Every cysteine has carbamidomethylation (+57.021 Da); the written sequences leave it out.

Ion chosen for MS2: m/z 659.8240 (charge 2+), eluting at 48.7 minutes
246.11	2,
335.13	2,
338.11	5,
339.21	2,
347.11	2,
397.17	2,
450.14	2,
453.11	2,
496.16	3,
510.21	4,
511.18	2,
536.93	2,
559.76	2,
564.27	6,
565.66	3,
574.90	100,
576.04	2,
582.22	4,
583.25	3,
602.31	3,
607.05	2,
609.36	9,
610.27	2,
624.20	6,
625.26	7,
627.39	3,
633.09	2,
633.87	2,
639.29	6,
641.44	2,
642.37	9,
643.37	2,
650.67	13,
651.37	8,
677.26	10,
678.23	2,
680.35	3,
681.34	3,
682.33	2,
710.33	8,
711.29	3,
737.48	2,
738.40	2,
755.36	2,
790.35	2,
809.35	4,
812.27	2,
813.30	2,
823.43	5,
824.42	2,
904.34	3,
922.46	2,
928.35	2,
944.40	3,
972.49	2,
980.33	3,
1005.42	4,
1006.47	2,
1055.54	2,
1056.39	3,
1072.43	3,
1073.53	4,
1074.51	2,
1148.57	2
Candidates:
* EAITNIINDCR	confident
Modified residues: only the fixed ones
Molecular formula: C53H91N17O20S
Error: -0.9 ppm
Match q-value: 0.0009
Residues the ladder does not order: E1-I3, N8-R11
Interpreted peaks:
564.27  y4
677.26  y5 +I
790.35  y6 +I
904.34  y7 +N
1005.42  y8 +T
642.37  b6
624.20  b6-H2O
625.26  b6-NH3
737.48  b7-H2O
650.67  precursor-H2O^2
643.37  b6+i
678.23  y5+i
1006.47  y8+i

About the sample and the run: The digest was prepared with trypsin. These are CID spectra. Fragment m/z values are accurate only to about 0.5.